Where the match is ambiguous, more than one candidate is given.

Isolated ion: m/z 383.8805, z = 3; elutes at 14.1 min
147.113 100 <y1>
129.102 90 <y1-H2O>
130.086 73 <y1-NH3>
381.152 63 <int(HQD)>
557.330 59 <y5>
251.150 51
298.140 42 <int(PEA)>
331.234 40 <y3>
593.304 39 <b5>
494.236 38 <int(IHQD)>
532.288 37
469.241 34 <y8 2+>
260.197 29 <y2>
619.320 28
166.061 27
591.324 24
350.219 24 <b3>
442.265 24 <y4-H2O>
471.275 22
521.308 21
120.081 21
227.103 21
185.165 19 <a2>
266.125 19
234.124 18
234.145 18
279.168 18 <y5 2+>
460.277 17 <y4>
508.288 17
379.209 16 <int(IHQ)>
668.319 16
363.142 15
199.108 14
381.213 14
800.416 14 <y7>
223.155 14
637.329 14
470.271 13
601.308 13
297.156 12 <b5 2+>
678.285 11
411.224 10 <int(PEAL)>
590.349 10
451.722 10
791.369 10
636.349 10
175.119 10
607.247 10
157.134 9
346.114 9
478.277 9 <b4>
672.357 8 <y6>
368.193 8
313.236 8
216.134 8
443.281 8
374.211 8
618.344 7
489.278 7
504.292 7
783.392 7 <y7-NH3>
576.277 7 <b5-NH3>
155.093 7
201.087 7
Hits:
1. VIHQDPEALK (99%)
Chemical formula: C51H84N14O16
Share of listed intensity explained: 57%
Bonds covered: 8 of 9
Taxon: Homo sapiens
Residues whose order the peaks leave open: V1-I2

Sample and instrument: Origin (species): Homo sapiens. Sample conditions: clinical group: histologically normal; time: adult; material: monocytes; extract: basic reversed-phase peptide fractionation; method: basic reversed-phase fractionation, LTQ Orbitrap Elite; fraction: 20. Fragmented using HCD.